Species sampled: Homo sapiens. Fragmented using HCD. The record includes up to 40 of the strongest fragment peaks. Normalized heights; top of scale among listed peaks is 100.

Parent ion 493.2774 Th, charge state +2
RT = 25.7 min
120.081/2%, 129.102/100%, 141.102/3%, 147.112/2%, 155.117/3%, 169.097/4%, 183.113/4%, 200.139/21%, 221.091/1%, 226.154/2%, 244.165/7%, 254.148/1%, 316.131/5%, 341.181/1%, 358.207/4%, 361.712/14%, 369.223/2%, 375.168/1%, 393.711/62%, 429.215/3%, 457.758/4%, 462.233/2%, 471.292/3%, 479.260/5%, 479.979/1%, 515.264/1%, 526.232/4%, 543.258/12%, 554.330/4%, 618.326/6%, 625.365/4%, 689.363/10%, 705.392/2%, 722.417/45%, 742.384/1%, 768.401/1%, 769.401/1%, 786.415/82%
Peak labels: y1 at 147.112 | y2 at 244.165 | y3 at 358.207 | y4 at 471.292 | y5 at 618.326 | y6 at 689.363 | y7 at 786.415 | y7++ at 393.711 | y8++ at 457.758 | b2 at 200.139 | b5 at 515.264 | b7 at 742.384 | y1-H2O at 129.102 | y2-H2O at 226.154 | y3-NH3 at 341.181 | y5-CH4SO at 554.330 | y6-CH4SO at 625.365 | y7-CH4SO at 722.417 | y7-CH4SO++ at 361.712 | b2-NH3 at 183.113 | int(PA-CO) at 141.102 | int(PA) at 169.097 | int(PAM[Oxidation]) at 316.131 | int(M[Oxidation]LN) at 375.168 | int(PAM[Oxidation]L) at 429.215 | int(PAM[Oxidation]LN) at 543.258
Shortlist:
1. AKPAM[Oxidation]LNPK: 99%
Modifications: oxidation on M5
Mass error: -2.4 ppm
Intensity explained: 94%
Cleavages seen: 8 of 8
Protein: Probable inactive serine protease 37 (PRSS37, A4D1T9)
Position in protein: 106-114
Order taken from the database: none